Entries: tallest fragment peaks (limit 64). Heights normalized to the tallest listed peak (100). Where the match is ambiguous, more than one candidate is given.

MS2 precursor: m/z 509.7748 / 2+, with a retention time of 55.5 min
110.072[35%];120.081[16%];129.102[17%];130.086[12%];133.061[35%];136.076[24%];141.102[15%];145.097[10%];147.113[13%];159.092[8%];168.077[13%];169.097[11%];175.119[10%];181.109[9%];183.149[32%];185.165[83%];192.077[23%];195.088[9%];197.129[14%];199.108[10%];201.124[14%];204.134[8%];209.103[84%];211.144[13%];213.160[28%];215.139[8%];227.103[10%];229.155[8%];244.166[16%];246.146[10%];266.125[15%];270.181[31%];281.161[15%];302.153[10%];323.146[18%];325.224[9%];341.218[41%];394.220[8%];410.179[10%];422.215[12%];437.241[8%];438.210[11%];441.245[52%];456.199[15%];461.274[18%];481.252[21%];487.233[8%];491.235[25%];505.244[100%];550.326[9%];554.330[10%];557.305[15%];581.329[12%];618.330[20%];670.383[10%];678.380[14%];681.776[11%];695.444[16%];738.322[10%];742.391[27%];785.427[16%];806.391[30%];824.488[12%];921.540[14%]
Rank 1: VLGMIPGM(+15.99)GK 99%
Molecular formula: C44H79N11O12S2 | Theoretical neutral mass: 1017.5351 Da | Error: -0.1 ppm | Explained intensity: 35% | Backbone bonds with an ion: 6 of 9 | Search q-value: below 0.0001 | Order taken from the database: V1-L2, P6-M8
Fragment ions: 129.10: y1-H2O | 130.09: y1-NH3 | 147.11: y1 | 185.17: a2 | 204.13: y2 | 213.16: b2 | 270.18: b3 | 302.15: int(LGM) | 441.25: y5-CH4SO | 505.24: y5 | 554.33: y6-CH4SO | 618.33: y6 | 742.39: y8-CH4SO | 806.39: y8

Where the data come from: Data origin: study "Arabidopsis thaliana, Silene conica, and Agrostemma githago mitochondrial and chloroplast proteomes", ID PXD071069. Sample details: organism: Arabidopsis thaliana; strain: Col-0; material: purified chloroplasts from rosette leaves; time: about 9 weeks after sowing; medium: potting mix, short day (10 h light); extract: PreOmics iST lysis, S-trap tryptic digest. Digested with trypsin. Tandem mass spectra were obtained on Q Exactive HF by means of HCD fragmentation.